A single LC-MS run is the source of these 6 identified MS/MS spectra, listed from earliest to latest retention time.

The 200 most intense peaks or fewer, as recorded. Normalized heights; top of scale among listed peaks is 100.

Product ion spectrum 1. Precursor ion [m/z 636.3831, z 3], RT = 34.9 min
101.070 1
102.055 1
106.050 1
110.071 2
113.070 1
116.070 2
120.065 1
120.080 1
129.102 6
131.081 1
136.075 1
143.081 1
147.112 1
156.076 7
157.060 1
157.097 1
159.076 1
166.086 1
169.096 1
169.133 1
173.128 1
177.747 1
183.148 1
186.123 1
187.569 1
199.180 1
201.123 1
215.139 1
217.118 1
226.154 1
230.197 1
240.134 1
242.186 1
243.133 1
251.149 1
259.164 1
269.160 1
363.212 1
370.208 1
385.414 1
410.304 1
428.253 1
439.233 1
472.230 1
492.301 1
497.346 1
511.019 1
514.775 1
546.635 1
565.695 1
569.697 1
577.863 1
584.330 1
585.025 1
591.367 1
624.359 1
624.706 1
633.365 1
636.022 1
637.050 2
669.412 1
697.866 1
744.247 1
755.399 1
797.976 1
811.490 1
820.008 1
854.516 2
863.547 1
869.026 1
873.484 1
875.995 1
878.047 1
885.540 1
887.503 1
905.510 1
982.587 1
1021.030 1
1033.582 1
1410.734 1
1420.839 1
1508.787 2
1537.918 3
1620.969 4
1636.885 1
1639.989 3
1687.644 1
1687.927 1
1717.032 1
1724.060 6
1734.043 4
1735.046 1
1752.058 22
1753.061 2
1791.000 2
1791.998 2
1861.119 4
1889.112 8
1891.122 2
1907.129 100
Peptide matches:
1. RRLIWEKNLKTVTLH: 0.90
Modifications: none | Order not shown by the fragments: L3-E6, L9-K10, T11-V12
Fragment matches: 1907.129 parent; 1752.058 b(14); 156.076 y(1); 1724.060 a(14); 1734.043 b(14)-H2O; 1620.969 b(13)-H2O; 1537.918 b(12); 1753.061 b(14)+i; 854.516 b(6); 110.071 immonium H; 820.008 b(13)(2+); 1735.046 b(14)-H2O+i; 669.412 b(10)(2+); 269.160 y(2); 797.976 y(13)(2+); 811.490 y(7); 1420.839 b(11)-H2O; 982.587 b(7); 370.208 y(3); 102.055 immonium E; 251.149 y(2)-H2O

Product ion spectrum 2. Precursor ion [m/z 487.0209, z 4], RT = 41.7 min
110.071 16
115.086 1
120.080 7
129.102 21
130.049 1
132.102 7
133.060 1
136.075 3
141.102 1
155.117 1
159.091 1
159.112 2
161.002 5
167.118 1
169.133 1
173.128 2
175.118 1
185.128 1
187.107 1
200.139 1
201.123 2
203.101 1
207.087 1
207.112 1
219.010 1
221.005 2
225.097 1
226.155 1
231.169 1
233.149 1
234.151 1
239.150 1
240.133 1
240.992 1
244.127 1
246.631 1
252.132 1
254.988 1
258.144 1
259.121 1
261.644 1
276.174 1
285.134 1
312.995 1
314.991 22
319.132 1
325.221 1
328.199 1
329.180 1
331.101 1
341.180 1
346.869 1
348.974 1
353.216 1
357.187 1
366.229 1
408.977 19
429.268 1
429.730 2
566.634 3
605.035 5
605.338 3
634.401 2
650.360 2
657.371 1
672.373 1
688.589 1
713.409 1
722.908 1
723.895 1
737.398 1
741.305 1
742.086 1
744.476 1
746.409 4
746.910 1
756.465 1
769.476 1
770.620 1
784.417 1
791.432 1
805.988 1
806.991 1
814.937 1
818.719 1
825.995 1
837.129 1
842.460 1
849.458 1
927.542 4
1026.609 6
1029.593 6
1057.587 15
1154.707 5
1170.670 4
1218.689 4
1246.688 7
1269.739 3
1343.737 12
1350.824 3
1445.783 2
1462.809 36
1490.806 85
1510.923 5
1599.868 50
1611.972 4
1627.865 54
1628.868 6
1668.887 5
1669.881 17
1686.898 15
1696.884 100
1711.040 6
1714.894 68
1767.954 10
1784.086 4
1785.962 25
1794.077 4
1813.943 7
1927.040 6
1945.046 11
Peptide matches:
1. AERYIKDRTLPFHSVI: 0.90
Modifications: none | Order not shown by the fragments: A1-R3, I5-L10
Fragment matches: 1696.884 b(14)-H2O; 1490.806 b(12); 1714.894 b(14); 1627.865 b(13); 1599.868 a(13); 1462.809 a(12); 110.071 immonium H; 1686.898 a(14); 1343.737 b(11); 1945.046 parent; 132.102 y(1); 1246.688 b(10); 120.080 immonium F; 1628.868 b(13)+i; 1218.689 a(10); 136.075 immonium Y; 159.112 internal SV-CO; 429.730 b(7)-H2O(2+); 207.087 internal HS-H2O; 187.107 internal SV; 672.373 b(11)(2+); 231.169 y(2); 713.409 y(12)(2+); 357.187 b(3); 225.097 internal HS; 737.398 b(12)-NH3(2+); 244.127 internal KD; 285.134 internal FH

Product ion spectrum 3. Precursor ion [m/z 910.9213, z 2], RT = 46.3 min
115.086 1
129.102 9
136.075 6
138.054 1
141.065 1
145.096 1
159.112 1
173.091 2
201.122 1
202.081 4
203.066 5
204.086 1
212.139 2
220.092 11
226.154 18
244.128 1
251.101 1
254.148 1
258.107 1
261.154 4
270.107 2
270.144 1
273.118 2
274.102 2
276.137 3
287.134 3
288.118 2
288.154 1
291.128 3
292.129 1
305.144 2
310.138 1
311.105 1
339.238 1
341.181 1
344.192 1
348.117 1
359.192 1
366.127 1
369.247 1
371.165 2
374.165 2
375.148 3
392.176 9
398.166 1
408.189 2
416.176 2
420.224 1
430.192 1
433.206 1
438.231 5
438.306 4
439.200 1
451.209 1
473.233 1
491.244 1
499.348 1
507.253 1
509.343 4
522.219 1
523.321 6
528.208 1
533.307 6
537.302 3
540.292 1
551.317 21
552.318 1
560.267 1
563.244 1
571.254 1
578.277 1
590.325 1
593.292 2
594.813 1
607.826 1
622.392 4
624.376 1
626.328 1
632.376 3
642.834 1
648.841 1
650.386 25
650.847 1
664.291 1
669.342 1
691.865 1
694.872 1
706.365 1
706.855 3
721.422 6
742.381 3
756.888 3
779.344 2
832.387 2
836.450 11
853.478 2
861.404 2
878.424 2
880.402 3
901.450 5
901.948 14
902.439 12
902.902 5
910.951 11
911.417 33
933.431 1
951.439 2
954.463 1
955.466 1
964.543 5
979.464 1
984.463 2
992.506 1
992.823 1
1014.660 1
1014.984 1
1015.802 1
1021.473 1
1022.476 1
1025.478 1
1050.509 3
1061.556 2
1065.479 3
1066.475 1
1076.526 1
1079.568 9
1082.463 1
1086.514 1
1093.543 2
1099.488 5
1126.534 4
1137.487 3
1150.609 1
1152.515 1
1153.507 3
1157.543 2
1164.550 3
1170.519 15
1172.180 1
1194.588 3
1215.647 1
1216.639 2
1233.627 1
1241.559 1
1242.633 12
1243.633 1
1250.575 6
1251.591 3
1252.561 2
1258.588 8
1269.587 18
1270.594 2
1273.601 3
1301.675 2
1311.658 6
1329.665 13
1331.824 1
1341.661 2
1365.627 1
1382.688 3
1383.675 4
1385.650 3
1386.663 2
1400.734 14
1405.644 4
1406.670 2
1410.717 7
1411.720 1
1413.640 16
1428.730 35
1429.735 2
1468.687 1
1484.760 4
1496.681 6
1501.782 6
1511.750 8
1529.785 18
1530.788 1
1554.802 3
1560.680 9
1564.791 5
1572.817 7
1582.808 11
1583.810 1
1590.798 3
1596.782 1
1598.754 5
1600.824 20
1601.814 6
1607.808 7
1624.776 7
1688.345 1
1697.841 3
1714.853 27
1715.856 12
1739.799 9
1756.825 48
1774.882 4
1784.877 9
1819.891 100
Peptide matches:
1. GTEQFTAMRDLYM(ox)KN: 0.90
Modifications: oxidation on M13 | Order not shown by the fragments: G1-E3, M8-D10, K14-N15
Fragment matches: 1413.640 b(12); 1560.680 b(13); 1258.588 y(10); 1624.776 b(14)-CH4SO; 136.075 immonium Y; 1250.575 b(11); 1496.681 b(13)-CH4SO; 1598.754 y(13)-CH4SO; 261.154 y(2); 1405.644 y(11); 1137.487 b(10); 1194.588 y(10)-CH4SO; 1385.650 a(12); 416.176 b(4); 1157.543 y(9); 1341.661 y(11)-CH4SO; 408.189 y(3); 270.107 b(3)-H2O; 288.118 b(3); 1093.543 y(9)-CH4SO; 1386.663 a(12)+i; 1086.514 y(8); 141.065 b(2)-H2O; 571.254 y(4); 563.244 b(5); 344.192 y(3)-CH4SO; 1241.559 y(10)-NH3; 664.291 b(6); 244.128 y(2)-NH3; 398.166 b(4)-H2O; 507.253 y(4)-CH4SO

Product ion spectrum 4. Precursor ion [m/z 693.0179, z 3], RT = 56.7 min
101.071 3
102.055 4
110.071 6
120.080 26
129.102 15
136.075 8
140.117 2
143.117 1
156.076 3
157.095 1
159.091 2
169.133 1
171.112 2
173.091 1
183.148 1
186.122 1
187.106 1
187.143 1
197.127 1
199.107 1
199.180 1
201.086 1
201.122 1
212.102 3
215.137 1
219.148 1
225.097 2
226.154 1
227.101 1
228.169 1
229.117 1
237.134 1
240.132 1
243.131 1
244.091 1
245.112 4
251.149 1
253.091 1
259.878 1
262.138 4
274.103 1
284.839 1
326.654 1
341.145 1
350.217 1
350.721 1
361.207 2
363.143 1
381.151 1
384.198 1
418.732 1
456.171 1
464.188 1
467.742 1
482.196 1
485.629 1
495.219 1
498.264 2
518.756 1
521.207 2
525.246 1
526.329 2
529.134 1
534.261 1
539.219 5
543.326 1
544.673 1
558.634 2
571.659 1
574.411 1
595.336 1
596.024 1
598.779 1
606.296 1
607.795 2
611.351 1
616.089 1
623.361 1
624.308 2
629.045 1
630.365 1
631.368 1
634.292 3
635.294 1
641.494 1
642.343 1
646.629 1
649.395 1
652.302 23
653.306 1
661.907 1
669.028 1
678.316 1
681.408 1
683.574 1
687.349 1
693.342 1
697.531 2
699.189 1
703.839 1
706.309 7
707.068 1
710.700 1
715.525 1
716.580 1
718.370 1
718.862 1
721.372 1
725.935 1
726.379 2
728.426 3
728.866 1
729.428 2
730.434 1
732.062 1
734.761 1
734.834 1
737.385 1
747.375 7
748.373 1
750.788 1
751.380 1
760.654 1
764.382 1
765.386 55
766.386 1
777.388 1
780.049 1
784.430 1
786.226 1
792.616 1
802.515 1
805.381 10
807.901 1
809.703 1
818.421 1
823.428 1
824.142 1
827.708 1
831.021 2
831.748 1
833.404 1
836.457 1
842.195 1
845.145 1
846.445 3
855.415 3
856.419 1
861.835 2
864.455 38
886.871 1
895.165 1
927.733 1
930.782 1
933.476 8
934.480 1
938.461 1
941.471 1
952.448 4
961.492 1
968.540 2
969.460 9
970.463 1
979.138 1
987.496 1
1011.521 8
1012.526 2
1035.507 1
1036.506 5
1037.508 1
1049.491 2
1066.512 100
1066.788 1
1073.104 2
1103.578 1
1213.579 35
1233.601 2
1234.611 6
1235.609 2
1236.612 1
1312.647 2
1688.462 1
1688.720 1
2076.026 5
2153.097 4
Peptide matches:
1. DHGATGILVFPNEDLHVKD: 0.99
Modifications: none | Order not shown by the fragments: D1-H2, G3-A4, K18-D19
Fragment matches: 1066.512 y(9); 765.386 b(8); 864.455 b(9); 1213.579 y(10); 120.080 immonium F; 652.302 b(7); 969.460 y(8); 1011.521 b(10); 706.309 internal PNEDLH; 747.375 b(8)-H2O; 110.071 immonium H; 539.219 b(6); 245.112 y(2)-NH3; 262.138 y(2); 102.055 immonium E; 855.415 y(7); 846.445 b(9)-H2O; 634.292 b(7)-H2O; 212.102 internal PN; 1312.647 y(11); 498.264 y(4); 1012.526 b(10)+i; 225.097 a(2); 726.379 y(6); 1049.491 y(9)-NH3; 624.308 a(7); 171.112 internal GI; 521.207 b(6)-H2O; 361.207 y(3); 598.779 y(10)-NH3(2+); 482.196 b(5); 341.145 internal PNE; 381.151 b(4); 525.246 y(9)-NH3(2+); 836.457 a(9); 143.117 internal GI-CO; 611.351 y(5); 251.149 internal LH; 228.169 internal VK; 244.091 internal NE; 173.091 internal AT; 237.134 internal HV; 456.171 internal PNED; 201.122 internal DL-CO; 326.654 b(7)(2+); 464.188 b(5)-H2O; 495.219 internal EDLH; 363.143 b(4)-H2O; 350.217 internal LHV; 253.091 b(2); 766.386 b(8)+i; 229.117 internal DL; 653.306 b(7)+i; 856.419 y(7)+i; 970.463 y(8)+i; 635.294 b(7)-H2O+i; 748.373 b(8)-H2O+i
Probably co-isolated: TTIKGQVIPTPDIRIDSYG (3+, m/z 692.05): 728.426 b(7); 823.428 y(7); 1035.507 y(9); 1233.601 y(11)

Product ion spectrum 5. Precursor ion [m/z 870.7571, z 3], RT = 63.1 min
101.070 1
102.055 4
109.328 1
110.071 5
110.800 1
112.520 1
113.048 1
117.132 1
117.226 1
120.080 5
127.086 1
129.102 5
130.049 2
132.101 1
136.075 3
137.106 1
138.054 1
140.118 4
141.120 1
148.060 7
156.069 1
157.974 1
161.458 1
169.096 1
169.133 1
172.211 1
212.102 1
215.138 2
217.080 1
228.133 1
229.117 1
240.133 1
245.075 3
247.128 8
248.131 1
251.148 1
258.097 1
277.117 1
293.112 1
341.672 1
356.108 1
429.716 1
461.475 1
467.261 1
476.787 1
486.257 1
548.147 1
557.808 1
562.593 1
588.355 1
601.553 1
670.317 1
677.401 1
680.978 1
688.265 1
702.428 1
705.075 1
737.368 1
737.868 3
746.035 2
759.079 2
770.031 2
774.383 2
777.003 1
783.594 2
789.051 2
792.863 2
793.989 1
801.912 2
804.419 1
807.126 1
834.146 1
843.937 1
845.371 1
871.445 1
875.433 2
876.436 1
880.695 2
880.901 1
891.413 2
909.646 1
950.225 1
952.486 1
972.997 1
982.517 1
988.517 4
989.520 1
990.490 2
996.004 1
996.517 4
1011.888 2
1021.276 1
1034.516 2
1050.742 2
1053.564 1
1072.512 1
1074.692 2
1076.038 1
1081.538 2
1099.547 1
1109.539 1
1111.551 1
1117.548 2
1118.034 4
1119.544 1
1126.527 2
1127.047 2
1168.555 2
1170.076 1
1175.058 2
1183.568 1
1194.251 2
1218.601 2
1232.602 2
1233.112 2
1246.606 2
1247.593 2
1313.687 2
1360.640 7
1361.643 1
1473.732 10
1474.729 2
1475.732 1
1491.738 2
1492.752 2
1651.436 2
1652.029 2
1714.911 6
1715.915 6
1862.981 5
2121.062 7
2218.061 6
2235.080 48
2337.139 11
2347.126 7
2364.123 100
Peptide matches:
1. APASRYQTIEENIKIFEEDEVE: 0.99
Modifications: none | Order not shown by the fragments: A1-P2, S4-Q7, K14-I15, F16-E17, E18-D19
Fragment matches: 2364.123 b(20); 2235.080 b(19); 1473.732 b(13); 247.128 y(2); 2347.126 b(20)-NH3; 1360.640 b(12); 148.060 y(1); 1715.915 b(15)+i; 1714.911 b(15); 2218.061 b(19)-NH3; 120.080 immonium F; 988.517 b(9); 1118.034 b(19)(2+); 102.055 immonium E; 136.075 immonium Y; 245.075 internal ED; 1474.729 b(13)+i; 774.383 b(7); 1246.606 b(11); 875.433 b(8); 130.049 y(1)-H2O; 1117.548 b(10); 1218.601 a(11); 215.138 internal TI; 1232.602 y(10)-H2O; 737.368 b(13)(2+); 989.520 b(9)+i; 996.004 b(17)(2+); 169.096 b(2); 1099.547 b(10)-H2O; 277.117 internal FE; 876.436 b(8)+i; 228.133 internal NI; 486.257 b(9)-NH3(2+); 229.117 y(2)-H2O; 217.080 internal ED-CO; 240.133 b(3); 1475.732 b(13)+2i; 101.070 immonium Q; 1361.643 b(12)+i; 1109.539 b(19)-NH3(2+); 248.131 y(2)+i

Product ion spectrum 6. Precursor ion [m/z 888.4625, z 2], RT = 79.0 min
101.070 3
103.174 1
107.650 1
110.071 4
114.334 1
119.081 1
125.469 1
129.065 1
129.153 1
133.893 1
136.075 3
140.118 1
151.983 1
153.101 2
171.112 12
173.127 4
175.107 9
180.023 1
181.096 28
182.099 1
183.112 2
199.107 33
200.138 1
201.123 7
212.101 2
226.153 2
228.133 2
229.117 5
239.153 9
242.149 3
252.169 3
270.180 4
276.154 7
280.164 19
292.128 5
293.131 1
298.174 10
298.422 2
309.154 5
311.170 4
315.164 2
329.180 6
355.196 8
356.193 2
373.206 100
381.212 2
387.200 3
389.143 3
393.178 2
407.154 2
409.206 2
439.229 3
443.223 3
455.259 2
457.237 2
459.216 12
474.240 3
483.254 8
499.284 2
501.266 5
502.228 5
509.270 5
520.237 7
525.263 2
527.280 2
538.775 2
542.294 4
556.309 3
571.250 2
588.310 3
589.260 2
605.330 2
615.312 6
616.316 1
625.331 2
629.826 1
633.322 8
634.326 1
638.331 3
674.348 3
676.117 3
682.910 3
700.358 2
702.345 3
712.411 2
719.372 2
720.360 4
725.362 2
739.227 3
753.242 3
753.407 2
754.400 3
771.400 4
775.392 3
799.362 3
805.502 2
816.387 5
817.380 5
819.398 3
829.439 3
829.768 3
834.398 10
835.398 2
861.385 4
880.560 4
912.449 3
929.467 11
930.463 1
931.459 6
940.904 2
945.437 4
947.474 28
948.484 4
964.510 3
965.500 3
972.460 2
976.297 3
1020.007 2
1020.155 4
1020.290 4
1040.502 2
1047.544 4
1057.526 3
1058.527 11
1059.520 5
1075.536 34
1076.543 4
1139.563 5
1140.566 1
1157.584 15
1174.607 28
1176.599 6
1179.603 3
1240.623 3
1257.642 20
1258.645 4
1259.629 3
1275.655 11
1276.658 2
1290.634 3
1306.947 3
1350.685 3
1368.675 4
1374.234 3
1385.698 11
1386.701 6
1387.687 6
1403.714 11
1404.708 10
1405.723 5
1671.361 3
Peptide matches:
1. LDFGSLSNLQVTQPTVG: 0.99
Modifications: none | Order not shown by the fragments: L1-D2, F3-S5, V16-G17
Fragment matches: 373.206 y(4); 1075.536 b(10); 199.107 internal PT; 1174.607 b(11); 947.474 b(9); 181.096 internal PT-H2O; 1257.642 b(12)-H2O; 280.164 internal PTV-H2O; 1157.584 b(11)-NH3; 171.112 internal PT-CO; 1403.714 b(13); 1275.655 b(12); 1385.698 b(13)-H2O; 929.467 b(9)-H2O; 834.398 b(8); 1404.708 b(13)+i; 298.174 internal PTV; 175.107 y(2); 633.322 b(6); 483.254 y(5)-H2O; 355.196 y(4)-H2O; 201.123 a(2); 520.237 b(5); 276.154 y(3); 615.312 b(6)-H2O; 1386.701 b(13)-H2O+i; 329.180 internal QVT; 502.228 b(5)-H2O; 1405.723 b(13)+2i; 816.387 b(8)-H2O; 229.117 b(2); 501.266 y(5); 292.128 internal FGS; 720.360 b(7); 1047.544 a(10); 948.484 b(9)+i; 1076.543 b(10)+i; 1258.645 b(12)-H2O+i; 311.170 internal QVT-H2O; 702.345 b(7)-H2O; 829.439 y(8); 101.070 immonium Q; 242.149 internal LQ; 1057.526 b(10)-H2O; 443.223 internal SNLQ; 457.237 internal QVTQ; 315.164 internal LSN; 835.398 b(8)+i; 605.330 a(6); 455.259 internal NLQV; 228.133 internal NL; 1276.658 b(12)+i; 407.154 internal DFGS; 356.193 internal NLQ; 200.138 internal NL-CO; 930.463 b(9)-H2O+i; 634.326 b(6)+i; 293.131 internal FGS+i; 616.316 b(6)-H2O+i; 182.099 internal PT-H2O+i

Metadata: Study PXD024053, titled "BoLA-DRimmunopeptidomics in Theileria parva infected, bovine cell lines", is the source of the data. Origin (species): Bos taurus. The peptides were measured without protease digestion.